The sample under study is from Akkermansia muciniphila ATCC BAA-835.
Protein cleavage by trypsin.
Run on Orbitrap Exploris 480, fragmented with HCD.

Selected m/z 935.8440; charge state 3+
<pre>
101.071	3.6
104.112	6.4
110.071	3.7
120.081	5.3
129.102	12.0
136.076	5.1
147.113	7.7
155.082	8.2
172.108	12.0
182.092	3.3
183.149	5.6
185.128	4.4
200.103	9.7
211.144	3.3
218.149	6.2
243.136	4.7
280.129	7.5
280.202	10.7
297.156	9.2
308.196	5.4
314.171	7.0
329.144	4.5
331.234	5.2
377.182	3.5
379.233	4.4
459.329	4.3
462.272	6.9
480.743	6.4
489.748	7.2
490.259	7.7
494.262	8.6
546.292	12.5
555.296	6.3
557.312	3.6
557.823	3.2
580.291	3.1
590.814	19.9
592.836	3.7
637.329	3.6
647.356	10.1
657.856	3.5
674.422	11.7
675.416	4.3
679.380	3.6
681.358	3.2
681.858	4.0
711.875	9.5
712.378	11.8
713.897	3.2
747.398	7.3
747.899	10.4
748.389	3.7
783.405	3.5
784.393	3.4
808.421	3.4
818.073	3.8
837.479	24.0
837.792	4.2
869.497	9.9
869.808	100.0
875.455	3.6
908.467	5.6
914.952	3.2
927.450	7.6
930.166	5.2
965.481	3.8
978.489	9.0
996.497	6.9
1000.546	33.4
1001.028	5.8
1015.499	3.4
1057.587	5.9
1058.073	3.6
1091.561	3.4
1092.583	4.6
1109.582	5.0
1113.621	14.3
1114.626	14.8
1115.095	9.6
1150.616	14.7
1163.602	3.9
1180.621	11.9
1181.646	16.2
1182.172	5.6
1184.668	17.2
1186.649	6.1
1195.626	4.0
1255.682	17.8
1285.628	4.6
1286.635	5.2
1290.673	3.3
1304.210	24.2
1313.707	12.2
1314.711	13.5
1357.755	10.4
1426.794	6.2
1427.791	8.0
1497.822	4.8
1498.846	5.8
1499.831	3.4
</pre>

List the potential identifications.
QAPPIADLSNTSLALEAIYYSQKLAK
Probability correct: 99%

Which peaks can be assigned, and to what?
101.071 -> a1, 129.102 -> y1-H2O, 136.076 -> imm Y, 147.113 -> y1, 172.108 -> a2, 182.092 -> b2-H2O, 200.103 -> b2, 218.149 -> y2, 280.129 -> b3-NH3, 297.156 -> b3, 308.196 -> PPI internal, 314.171 -> ALE internal, 331.234 -> y3, 377.182 -> b4-NH3, 379.233 -> APPI internal, 459.329 -> y4, 494.262 -> PPIAD internal, 557.312 -> y9 2+, 592.836 -> y10 2+, 674.422 -> y6, 713.897 -> y12 2+, 837.479 -> y7, 875.455 -> b9-H2O, 930.166 -> precursor-NH3 3+, 1000.546 -> y8, 1113.621 -> y9, 1114.626 -> y9 isotope, 1184.668 -> y10, 1290.673 -> b13-H2O, 1313.707 -> y11, 1314.711 -> y11 isotope, 1426.794 -> y12, 1427.791 -> y12 isotope, 1497.822 -> y13

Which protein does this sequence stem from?
Cycloartenol synthase-like protein (Amuc_0525, B2UNZ3), residues 171 to 196.